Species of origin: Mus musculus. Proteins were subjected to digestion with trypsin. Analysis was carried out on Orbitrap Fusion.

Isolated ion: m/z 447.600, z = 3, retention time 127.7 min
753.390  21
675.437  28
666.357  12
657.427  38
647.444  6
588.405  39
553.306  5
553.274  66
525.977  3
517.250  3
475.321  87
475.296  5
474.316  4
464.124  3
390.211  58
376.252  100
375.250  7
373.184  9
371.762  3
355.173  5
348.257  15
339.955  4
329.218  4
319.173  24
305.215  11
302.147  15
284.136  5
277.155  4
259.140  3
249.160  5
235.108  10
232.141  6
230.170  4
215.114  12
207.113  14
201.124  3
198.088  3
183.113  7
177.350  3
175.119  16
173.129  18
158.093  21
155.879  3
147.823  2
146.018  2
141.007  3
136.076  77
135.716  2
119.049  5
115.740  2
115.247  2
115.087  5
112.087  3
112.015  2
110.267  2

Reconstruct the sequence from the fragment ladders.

Given a precursor m/z of 447.600 and a charge of 3+, the neutral mass equals 1339.778 Da.

Beginning at water plus a proton (19.018), read the y ions from the C-terminus:
y1 175.119: +156.101 = R
y2 232.141: +57.022 = G
y3 319.173: +87.032 = S
y4 390.211: +71.038 = A
y5 553.274: +163.063 = Y
y6 666.357: +113.083 = L/I
y7 753.390: +87.033 = S
From the final y ion to the full peptide (MH+): 587.40 = an unassigned stretch

b ions read from the N-terminal end; the starting point is a proton (1.007):
b1 376.252: +375.245 = A with the terminal +304.21
b2 475.321: +99.069 = V
b3 588.405: +113.084 = L/I
b4 675.437: +87.032 = S

The assignment is (+304.21)-AVLSLYASGR, and calculation gives its mass as 1339.778 Da. The mass differences alone cannot distinguish L from I.

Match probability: 99%
Fragment annotation: 175.119: y1; 232.141: y2; 319.173: y3; 390.211: y4; 553.274: y5; 666.357: y6; 753.390: y7; 376.252: b1; 475.321: b2; 588.405: b3; 675.437: b4; 158.093: y1-NH3; 215.114: y2-NH3; 302.147: y3-NH3; 373.184: y4-NH3; 657.427: b4-H2O; 348.257: a1; 647.444: a4; 173.129: internal-LS-CO; 183.113: internal-LS-H2O; 201.124: internal-LS; 207.113: internal-YA-CO; 235.108: internal-YA; 249.160: internal-LY-CO; 277.155: internal-LY; 112.087: imm R-NH3; 136.076: imm Y; 305.215: tag ion